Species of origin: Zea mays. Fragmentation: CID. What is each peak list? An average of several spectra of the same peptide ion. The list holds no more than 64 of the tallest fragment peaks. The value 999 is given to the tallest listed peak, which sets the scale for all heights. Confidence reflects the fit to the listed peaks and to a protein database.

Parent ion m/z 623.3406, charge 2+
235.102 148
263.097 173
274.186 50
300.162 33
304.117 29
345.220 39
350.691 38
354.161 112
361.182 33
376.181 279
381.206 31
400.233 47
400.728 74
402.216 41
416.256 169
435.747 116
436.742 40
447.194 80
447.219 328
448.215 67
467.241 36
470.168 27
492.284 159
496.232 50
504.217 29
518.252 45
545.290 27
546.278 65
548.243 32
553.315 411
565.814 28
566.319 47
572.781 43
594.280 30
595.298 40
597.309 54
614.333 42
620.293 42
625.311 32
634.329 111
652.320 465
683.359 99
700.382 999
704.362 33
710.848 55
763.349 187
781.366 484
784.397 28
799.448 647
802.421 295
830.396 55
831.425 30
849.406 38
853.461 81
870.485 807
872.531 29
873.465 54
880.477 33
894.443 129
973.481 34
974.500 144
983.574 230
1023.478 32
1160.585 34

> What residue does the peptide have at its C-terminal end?
Arginine (R).

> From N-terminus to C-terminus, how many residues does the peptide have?
Residue count: 11.

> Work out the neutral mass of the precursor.
Take the m/z, subtract 1.00728, multiply what remains by 2, and you get 1244.667 Da.

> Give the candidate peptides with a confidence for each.
DFLAVFHAAVR, very strong, 99%

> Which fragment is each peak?
235.102 = a2+ | 263.097 = b2+ | 274.186 = y2+ | 345.220 = y3+ | 350.691 = y6++ | 376.181 = b3+ | 400.233 = y7++ | 416.256 = y4+ | 435.747 = y8++ | 447.219 = b4+ | 448.215 = b4+ isotope | 492.284 = y9++ | 546.278 = b5+ | 553.315 = y5+ | 565.814 = y10++ | 614.333 = precursor-H2O++ | 683.359 = y6-NH3+ | 700.382 = y6+ | 799.448 = y7+ | 802.421 = a7+ | 830.396 = b7+ | 853.461 = y8-NH3+ | 870.485 = y8+ | 983.574 = y9+

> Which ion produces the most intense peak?
The ion y6+ gives the peak at m/z 700.382; it corresponds to the last 6 residues (FHAAVR), charge 1+.

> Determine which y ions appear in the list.
y2, y3, y4, y5, y6, y7, y8, y9 and y10.